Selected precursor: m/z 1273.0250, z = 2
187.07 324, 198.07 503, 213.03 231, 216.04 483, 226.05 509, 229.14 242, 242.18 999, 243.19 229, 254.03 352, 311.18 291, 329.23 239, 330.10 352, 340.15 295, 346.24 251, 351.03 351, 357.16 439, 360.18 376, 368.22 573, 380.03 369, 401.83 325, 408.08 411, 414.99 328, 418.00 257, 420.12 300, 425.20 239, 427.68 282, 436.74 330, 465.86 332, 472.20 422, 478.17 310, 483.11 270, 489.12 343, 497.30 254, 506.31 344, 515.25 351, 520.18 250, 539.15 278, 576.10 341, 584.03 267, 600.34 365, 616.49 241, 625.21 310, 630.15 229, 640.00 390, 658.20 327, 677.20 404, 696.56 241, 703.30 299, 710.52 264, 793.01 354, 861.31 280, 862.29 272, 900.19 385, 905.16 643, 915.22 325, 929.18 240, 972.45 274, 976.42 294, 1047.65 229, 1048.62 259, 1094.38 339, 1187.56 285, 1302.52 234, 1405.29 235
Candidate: ADIQSSTFTNDDDDDNNTSNNNK, good
Matched intensity: 18%
Backbone bonds with an ion: 8 of 22
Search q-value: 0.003
Species: Saccharomyces cerevisiae
Observed mass: 2544.035 Da
Stretches of unproven order: A1-D2, I3-S5, F8-D15, N20-K23
Peaks accounted for: b2+ = 187.07, y3-H2O+ = 357.16, y4+ = 489.12, b5-H2O+ = 497.30, b5+ = 515.25, y5+ = 576.10, b6-H2O+ = 584.03, y6+ = 677.20, b7+ = 703.30, y8+ = 905.16, y17++ = 972.45

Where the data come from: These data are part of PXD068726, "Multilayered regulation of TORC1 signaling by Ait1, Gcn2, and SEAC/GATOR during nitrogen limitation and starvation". Sample species: Saccharomyces cerevisiae. Proteolysis was carried out with trypsin. Mass spectrometer used: Orbitrap Fusion Lumos. Fragment masses are of low resolution, good to about 0.5 m/z.